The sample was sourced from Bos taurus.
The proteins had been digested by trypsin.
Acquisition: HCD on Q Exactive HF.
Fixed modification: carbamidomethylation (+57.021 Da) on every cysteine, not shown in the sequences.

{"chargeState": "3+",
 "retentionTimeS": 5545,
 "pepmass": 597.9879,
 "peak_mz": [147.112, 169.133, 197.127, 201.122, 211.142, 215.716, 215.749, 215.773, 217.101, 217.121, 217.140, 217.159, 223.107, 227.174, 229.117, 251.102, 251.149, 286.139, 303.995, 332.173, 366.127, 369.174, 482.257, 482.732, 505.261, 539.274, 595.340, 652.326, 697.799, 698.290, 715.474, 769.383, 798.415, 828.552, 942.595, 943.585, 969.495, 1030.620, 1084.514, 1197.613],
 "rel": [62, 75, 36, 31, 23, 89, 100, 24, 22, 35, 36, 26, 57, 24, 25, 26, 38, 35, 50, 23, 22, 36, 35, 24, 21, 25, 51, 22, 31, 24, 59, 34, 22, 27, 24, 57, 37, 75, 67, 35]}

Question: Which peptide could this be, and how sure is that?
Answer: PVGDLLIDSLQDHIEK
Conf.: highly likely, 85%
Other contenders: PVGDLLIDSLQDHLEK, less likely, 10%
Mass alone cannot separate the I and L versions.

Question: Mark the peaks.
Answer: y1 +K = 147.112 | y6 = 769.383 | y8 +SL = 969.495 | y9 +D = 1084.514 | y10 +I = 1197.613 | y14++ = 798.415 | b2 +PV = 197.127 | b4 +GD = 369.174 | b5 +L = 482.257 | b6 +L = 595.340 | a2 = 169.133 | GDL internal = 286.139

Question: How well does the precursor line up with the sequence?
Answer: We calculate m/z 597.9878, so the error is +0.2 ppm.